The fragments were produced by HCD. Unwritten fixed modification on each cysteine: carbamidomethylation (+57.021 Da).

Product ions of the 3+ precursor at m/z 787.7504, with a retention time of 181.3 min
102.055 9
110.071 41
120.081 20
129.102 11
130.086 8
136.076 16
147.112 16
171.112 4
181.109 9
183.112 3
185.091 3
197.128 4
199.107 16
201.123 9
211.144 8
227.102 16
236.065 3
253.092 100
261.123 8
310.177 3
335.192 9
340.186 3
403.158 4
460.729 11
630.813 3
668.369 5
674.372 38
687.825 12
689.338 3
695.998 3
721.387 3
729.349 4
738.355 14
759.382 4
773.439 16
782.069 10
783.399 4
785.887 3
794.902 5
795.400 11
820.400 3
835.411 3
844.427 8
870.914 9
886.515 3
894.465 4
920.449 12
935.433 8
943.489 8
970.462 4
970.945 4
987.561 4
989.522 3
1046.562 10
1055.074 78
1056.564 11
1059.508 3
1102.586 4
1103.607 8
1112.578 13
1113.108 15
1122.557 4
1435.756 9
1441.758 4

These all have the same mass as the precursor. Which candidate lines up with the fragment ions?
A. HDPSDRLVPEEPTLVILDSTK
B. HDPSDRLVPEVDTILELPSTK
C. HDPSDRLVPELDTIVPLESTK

Answer: C, HDPSDRLVPELDTIVPLESTK. Count of matched b and y ions: 9 for A, 11 for B and 18 for C.

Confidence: confident, 99%
What each peak is:
102.055,E immonium
110.071,H immonium
129.102,y1-H2O
130.086,y1-NH3
147.112,y1
185.091,internal-PS
197.128,internal-VP
199.107,internal-PE-CO
211.144,internal-PL
227.102,internal-PE
253.092,b2
335.192,y3
340.186,internal-PEL
460.729,b8^2+
668.369,internal-PSDRLV
674.372,y6
687.825,b12^2+
721.387,y13^2+
729.349,b13-H2O^2+
738.355,b13^2+
773.439,y7
782.069,precursor-NH3^3+
785.887,b14-H2O^2+
794.902,b14^2+
835.411,b15-H2O^2+
844.427,b15^2+
886.515,y8
920.449,b8
987.561,y9
1046.562,y19-NH3^2+
1055.074,y19^2+
1102.586,y10
1112.578,y20^2+
1441.758,y13